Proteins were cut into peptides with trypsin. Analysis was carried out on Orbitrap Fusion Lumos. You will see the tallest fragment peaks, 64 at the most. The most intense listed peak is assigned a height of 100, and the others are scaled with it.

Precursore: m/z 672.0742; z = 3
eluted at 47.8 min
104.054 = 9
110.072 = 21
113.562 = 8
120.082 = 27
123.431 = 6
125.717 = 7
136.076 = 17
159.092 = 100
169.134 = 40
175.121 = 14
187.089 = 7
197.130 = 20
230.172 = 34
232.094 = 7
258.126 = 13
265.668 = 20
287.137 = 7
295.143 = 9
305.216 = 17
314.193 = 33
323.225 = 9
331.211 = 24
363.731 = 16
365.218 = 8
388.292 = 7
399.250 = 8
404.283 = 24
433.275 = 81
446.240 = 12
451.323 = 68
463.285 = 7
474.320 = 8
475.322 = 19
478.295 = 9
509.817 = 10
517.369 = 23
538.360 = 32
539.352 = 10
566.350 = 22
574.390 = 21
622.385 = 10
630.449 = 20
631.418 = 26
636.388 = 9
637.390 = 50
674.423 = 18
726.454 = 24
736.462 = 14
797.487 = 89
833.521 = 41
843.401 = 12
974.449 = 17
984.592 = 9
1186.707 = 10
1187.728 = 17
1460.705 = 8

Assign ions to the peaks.
451.323 is y1+ +K(tmtpro), 566.350 is y2+ +D, 637.390 is y3+ +A, 736.462 is y4+ +V, 833.521 is y5+ +P, 463.285 is y10+++, 433.275 is b1+ +(tmtpro)-Q, 726.454 is b4+ +PPV, 797.487 is b5+ +A, 169.134 is PV-CO internal, 197.130 is PV internal, 258.126 is AW internal, 365.218 is PPVA internal, 159.092 is Imm-W, 305.216 is intact tag

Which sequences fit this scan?
(tmtpro)-QPPVAWVVPVADK(tmtpro) - 99%